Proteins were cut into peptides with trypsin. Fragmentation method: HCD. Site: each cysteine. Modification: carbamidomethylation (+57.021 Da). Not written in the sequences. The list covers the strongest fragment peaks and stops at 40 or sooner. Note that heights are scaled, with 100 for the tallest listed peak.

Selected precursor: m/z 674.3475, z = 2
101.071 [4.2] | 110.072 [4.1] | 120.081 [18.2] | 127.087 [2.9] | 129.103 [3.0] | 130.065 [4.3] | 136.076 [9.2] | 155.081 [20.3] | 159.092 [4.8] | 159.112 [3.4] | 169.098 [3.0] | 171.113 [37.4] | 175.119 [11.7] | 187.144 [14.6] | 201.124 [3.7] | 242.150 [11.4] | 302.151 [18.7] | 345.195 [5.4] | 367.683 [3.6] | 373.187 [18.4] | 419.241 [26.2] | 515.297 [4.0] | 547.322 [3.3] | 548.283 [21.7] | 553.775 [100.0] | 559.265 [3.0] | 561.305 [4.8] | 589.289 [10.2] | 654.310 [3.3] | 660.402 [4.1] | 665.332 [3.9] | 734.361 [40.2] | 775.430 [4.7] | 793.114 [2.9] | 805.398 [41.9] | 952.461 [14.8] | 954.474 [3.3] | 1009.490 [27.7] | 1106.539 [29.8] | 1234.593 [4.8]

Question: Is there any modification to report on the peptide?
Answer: No reportable modification.

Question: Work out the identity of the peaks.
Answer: 553.78 y9^2+ | 805.40 y6 | 734.36 y5 | 171.11 b2 | 1106.54 y9 | 1009.49 y8 | 419.24 y3 | 548.28 y4 | 155.08 internal PG | 302.15 internal PGF | 373.19 internal APGF | 120.08 F immonium | 952.46 y7 | 175.12 y1 | 242.15 b3 | 589.29 y10^2+ | 159.09 W immonium | 1234.59 y11 | 665.33 precursor-H2O^2+ | 559.27 internal PGFAW | 169.10 internal AP | 127.09 internal PG-CO

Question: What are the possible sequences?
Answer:
- LGAPGFAWEPFR, 0.99